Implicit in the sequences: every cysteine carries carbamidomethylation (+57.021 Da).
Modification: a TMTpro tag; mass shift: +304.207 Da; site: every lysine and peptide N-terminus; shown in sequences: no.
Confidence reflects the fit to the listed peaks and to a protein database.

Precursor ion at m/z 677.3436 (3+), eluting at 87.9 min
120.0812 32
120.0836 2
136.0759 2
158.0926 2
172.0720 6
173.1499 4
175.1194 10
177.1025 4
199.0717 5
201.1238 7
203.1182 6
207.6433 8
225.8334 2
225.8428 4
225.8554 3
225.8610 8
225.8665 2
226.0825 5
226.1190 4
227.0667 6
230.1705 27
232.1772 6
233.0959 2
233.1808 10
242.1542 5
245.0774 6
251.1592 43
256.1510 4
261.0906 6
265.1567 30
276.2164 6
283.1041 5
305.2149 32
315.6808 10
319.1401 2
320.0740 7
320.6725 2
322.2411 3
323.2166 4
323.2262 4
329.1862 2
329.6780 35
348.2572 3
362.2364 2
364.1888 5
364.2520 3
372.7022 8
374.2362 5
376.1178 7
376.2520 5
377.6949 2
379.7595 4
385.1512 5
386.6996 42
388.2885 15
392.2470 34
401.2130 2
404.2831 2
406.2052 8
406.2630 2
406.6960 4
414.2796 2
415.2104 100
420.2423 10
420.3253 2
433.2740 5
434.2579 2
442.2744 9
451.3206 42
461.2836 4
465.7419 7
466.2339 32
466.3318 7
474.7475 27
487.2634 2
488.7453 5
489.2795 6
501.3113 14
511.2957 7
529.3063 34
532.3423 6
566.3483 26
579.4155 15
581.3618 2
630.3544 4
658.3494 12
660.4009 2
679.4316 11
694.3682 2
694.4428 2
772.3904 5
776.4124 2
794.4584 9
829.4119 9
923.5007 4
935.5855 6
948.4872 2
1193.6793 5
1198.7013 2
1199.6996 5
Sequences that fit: {"SHENGFMEDLDK": "secure, 99%"}
Chemical formula: C75[13C]14H138N18[15N]4O29S | Theoretical neutral mass: 2029.0072 Da | Precursor error: +0.9 ppm | Share of listed intensity explained: 55% | Bonds covered: 11 of 11 | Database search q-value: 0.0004 | From protein: Glutamate receptor ionotropic, NMDA 1 (Grin1, P35439) | Species: Rattus norvegicus | Measured neutral mass: 2029.009 Da | Order not shown by the fragments: none
Peak assignments:
  120.0812 Imm-F
  172.0720 internal NG
  227.0667 internal ED-H2O
  233.0959 internal ME-CO
  245.0774 internal ED
  256.1510 b(2)-H2O++
  261.0906 internal ME
  265.1567 b(2)++
  305.2149 tag ion
  319.1401 internal NGF
  320.6725 b(3)-H2O++
  329.6780 b(3)++
  364.2520 a(1)
  376.1178 internal MED
  377.6949 b(4)-H2O++
  386.6996 b(4)++
  392.2470 b(1)
  406.2052 b(5)-H2O++
  406.6960 b(5)-NH3++
  415.2104 b(5)++
  451.3206 y(1)
  488.7453 b(6)++
  501.3113 a(2)
  511.2957 b(2)-H2O
  529.3063 b(2)
  566.3483 y(2)
  630.3544 a(3)
  658.3494 b(3)
  679.4316 y(3)
  772.3904 b(4)
  794.4584 y(4)
  829.4119 b(5)
  923.5007 y(5)

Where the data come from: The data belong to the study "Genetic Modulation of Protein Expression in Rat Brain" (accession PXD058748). The sample under study is from Rattus norvegicus. Recorded for this sample: material: whole brain. For digestion, trypsin was used. Setup: Orbitrap Fusion, HCD.